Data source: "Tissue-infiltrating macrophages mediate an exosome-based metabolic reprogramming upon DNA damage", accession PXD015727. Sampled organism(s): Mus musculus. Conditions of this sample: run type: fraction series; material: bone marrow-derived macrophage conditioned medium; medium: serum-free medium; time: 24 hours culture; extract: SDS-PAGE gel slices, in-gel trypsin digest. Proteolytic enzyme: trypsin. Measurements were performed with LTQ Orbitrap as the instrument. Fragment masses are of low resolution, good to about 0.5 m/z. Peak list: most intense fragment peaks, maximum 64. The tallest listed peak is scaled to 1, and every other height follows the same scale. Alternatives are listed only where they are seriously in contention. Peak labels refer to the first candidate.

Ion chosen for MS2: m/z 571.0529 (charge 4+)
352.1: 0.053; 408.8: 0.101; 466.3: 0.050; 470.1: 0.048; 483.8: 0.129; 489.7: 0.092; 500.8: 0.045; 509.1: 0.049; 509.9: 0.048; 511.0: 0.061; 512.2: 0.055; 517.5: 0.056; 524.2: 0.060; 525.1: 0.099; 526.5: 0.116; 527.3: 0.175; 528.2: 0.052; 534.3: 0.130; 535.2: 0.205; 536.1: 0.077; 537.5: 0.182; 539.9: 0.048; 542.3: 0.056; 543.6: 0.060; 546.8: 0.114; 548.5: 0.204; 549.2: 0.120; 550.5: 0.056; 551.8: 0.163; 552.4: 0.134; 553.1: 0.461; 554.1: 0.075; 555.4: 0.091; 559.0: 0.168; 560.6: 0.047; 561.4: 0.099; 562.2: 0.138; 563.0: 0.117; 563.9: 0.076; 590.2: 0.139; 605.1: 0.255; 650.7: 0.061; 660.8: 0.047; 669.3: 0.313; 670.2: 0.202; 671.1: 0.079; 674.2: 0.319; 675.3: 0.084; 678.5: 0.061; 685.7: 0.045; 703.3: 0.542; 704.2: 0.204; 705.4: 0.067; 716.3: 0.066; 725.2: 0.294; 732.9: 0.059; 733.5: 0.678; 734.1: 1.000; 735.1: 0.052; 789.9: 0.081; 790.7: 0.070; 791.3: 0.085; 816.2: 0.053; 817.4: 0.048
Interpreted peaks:
537.5	b9^2
548.5	y9^2
590.2	b5
605.1	y10^2
669.3	y11^2
674.2	y17^3
703.3	b6
704.2	b6 iso1
733.5	y12^2
789.9	y13^2
ID: NM[Oxidation]AEQIIQEIYSQVQSKKK
Match confidence: 0.99
Mods: oxidation on M2; Elemental formula: C98H165N27O33S; Explained intensity: 32%; Bond coverage: 7 of 18; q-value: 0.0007; From protein: Transketolase (Tkt, P40142); Stretches of unproven order: N1-M2, A3-Q5, Y11-K19